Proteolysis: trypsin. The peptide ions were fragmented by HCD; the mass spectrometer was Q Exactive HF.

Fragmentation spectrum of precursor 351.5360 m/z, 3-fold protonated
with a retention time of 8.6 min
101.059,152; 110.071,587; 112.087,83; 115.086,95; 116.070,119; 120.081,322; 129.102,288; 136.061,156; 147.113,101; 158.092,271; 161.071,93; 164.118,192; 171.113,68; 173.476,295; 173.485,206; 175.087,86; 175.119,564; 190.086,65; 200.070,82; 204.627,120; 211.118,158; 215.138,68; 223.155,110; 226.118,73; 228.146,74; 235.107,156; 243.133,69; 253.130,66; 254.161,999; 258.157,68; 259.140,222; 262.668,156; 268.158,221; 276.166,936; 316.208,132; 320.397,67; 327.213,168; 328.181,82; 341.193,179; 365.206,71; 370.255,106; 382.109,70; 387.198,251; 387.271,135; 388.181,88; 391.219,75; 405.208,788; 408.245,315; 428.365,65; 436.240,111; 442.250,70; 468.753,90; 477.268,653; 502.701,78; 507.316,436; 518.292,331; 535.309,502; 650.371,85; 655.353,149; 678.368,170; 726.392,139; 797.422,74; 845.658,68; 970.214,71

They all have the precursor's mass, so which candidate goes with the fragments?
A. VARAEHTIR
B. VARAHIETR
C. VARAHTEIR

Choice B (VARAHIETR).

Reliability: 0.99
Peak annotations:
| m/z | ion |
|---|---|
| 175.119 | y1+ |
| 276.166 | y2+ |
| 405.208 | y3+ |
| 518.292 | y4+ |
| 655.353 | y5+ |
| 328.181 | y5++ |
| 726.392 | y6+ |
| 477.268 | y8++ |
| 171.113 | b2+ |
| 327.213 | b3+ |
| 535.309 | b5+ |
| 268.158 | b5++ |
| 158.092 | y1-NH3+ |
| 258.157 | y2-H2O+ |
| 259.140 | y2-NH3+ |
| 387.198 | y3-H2O+ |
| 388.181 | y3-NH3+ |
| 468.753 | y8-NH3++ |
| 507.316 | a5+ |
| 215.138 | int IE-CO |
| 228.146 | int AR |
| 243.133 | int IE |
| 365.206 | int RAH |
| 436.240 | int ARAH |
| 110.071 | Imm-H |
| 112.087 | Imm-R-NH3 |